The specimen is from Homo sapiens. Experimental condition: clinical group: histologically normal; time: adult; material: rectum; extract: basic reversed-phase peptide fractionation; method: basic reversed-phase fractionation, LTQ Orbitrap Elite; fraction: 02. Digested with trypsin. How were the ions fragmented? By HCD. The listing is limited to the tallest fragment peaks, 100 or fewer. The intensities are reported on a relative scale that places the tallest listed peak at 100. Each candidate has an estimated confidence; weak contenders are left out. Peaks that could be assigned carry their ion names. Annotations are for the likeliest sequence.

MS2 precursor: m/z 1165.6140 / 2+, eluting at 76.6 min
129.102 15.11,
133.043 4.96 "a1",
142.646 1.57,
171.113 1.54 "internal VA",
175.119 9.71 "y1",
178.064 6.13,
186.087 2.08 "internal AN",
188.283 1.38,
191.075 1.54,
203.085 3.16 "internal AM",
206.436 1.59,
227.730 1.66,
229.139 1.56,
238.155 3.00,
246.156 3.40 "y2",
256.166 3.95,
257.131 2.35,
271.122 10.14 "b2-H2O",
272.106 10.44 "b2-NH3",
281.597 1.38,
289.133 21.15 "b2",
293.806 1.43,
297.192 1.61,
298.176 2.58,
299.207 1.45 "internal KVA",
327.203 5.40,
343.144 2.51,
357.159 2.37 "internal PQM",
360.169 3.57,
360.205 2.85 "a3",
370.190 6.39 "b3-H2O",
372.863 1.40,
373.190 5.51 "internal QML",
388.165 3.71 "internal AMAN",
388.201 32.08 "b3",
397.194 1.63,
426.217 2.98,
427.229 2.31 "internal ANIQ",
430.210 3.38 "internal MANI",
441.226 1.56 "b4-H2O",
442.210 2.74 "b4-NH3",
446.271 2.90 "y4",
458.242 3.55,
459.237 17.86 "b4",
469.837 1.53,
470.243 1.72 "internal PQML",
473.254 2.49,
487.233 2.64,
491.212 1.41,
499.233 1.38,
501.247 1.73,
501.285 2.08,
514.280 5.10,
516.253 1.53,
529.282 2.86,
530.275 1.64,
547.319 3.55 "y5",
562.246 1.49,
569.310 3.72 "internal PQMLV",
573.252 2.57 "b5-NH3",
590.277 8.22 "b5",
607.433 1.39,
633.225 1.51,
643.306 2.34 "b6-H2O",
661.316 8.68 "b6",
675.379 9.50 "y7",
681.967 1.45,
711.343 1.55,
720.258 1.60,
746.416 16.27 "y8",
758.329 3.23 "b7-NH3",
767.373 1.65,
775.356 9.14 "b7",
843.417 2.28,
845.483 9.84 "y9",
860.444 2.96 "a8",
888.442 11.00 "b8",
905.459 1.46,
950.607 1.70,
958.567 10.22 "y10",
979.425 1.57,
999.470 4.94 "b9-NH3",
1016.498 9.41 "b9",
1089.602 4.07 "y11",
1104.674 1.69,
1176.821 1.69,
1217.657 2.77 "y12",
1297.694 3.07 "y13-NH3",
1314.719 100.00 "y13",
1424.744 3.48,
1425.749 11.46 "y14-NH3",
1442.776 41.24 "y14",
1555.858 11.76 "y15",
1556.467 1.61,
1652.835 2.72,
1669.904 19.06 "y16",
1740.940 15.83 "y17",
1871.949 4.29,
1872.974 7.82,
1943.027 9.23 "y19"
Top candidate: C[Carbamidomethyl]KVAMANIQPQMLVAGATSIAR - almost certain, 99%
Mods: carbamidomethylation on C1
Theoretical neutral mass: 2329.2069 Da
Precursor error: +2.8 ppm
Intensity explained: 79%
Backbone bonds with an ion: 18 of 21
Protein: Vinculin (VCL, P18206)
Position in protein: 737-758